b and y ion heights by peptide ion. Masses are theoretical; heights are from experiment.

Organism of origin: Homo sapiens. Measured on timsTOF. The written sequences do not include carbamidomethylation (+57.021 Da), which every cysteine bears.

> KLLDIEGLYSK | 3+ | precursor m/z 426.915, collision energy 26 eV
284.160/999 (y_5++)
397.208/485 (y_3)
470.297/515 (b_4)
510.292/671 (y_4)
567.314/626 (y_5)
583.381/179 (b_5)
769.445/529 (b_7)

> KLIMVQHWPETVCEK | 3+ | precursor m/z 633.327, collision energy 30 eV
242.186/423 (b_2)
355.270/266 (b_3)
425.752/423 (b_7++)
431.702/487 (y_7++)
436.186/226 (y_3)
486.311/295 (b_4)
518.792/999 (b_8++)
524.742/369 (y_8++)
567.318/487 (b_9++)
585.379/379 (b_5)
593.271/748 (y_9++)
636.302/537 (y_5)
657.301/433 (y_10++)
682.363/404 (b_11++)
706.835/482 (y_11++)
713.438/266 (b_6)
731.897/472 (b_12++)
765.345/310 (y_6)
772.355/733 (y_12++)
828.897/586 (y_13++)
850.497/182 (b_7)
862.398/827 (y_7)
885.439/517 (y_14++)
1036.576/399 (b_8)
1048.477/172 (y_8)

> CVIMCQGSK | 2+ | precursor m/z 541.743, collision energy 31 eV
234.145/185 (y_2)
260.106/658 (b_2)
291.166/427 (y_3)
373.190/179 (b_3)
419.225/139 (y_4)
504.231/67 (b_4)
579.255/556 (y_5)
664.262/103 (b_5)
710.296/640 (y_6)
823.380/999 (y_7)
849.342/89 (b_7)
922.448/96 (y_8)
936.374/67 (b_8)

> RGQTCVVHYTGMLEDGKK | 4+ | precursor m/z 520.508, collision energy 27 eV
275.208/51 (y_2)
288.653/167 (y_5++)
332.229/197 (y_3)
342.188/194 (b_3)
345.195/202 (y_6++)
410.715/157 (y_7++)
443.236/152 (b_4)
447.256/142 (y_4)
469.735/304 (b_8++)
551.267/521 (b_9++)
571.282/271 (y_10++)
576.299/290 (y_5)
601.790/165 (b_10++)
603.267/73 (b_5)
630.301/999 (b_11++)
639.811/417 (y_11++)
689.345/194 (y_12++)
689.383/390 (y_6)
695.821/422 (b_12++)
702.335/141 (b_6)
738.879/106 (y_13++)
752.363/127 (b_13++)
801.404/228 (b_7)
818.895/96 (y_14++)
820.423/56 (y_7)
869.419/152 (y_15++)
877.445/79 (y_8)
938.463/152 (b_8)
978.492/149 (y_9)
1141.556/78 (y_10)

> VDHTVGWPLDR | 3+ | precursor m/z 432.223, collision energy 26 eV
290.146/193 (y_2)
352.162/389 (b_3)
403.230/321 (y_3)
500.283/999 (y_4)
609.299/185 (b_6)
743.383/237 (y_6)

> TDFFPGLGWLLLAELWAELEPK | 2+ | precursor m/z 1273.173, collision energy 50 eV
364.150/462 (b_3)
511.219/166 (b_4)
615.335/438 (y_5)
778.377/999 (b_7)
1021.478/179 (b_9)
1114.578/456 (y_9)
1185.615/284 (y_10)
1247.646/240 (b_11)
1298.699/376 (y_11)
1360.730/413 (b_12)
1411.783/278 (y_12)

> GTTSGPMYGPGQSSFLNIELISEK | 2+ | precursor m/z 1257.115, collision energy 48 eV
363.187/383 (y_3)
476.271/539 (y_4)
718.398/595 (y_6)
795.334/609 (b_8)
945.525/269 (y_8)
1308.552/999 (b_14)

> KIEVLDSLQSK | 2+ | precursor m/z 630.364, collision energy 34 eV
242.186/730 (b_2)
362.203/553 (y_3)
371.229/999 (b_3)
470.297/567 (b_4)
475.287/241 (y_4)
562.320/347 (y_5)
583.381/545 (b_5)
677.346/241 (y_6)
698.408/397 (b_6)
785.440/524 (b_7)
790.430/886 (y_7)
889.499/425 (y_8)
898.524/234 (b_8)
1018.542/708 (y_9)
1026.583/369 (b_9)
1113.615/510 (b_10)
1131.626/418 (y_10)

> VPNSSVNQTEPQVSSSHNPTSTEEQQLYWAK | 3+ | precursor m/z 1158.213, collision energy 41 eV
398.203/258 (b_4)
927.453/516 (b_9)
1153.548/999 (b_11)
1209.072/271 (y_21++)
1580.759/304 (y_13)
1581.734/291 (y_28++)

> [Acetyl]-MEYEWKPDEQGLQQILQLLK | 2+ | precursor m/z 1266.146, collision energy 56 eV
303.101/914 (b_2)
501.340/889 (y_4)
595.207/414 (b_4)
614.424/840 (y_5)
727.508/865 (y_6)
781.286/560 (b_5)
909.381/999 (b_6)
1153.730/560 (y_10)
1378.562/695 (b_10)

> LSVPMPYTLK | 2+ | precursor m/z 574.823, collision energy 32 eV
260.197/94 (y_2)
361.245/89 (y_3)
524.308/89 (y_4)
528.285/118 (b_5)
621.361/999 (y_5)
752.401/134 (y_6)
849.454/671 (y_7)
948.522/162 (y_8)
1035.554/94 (y_9)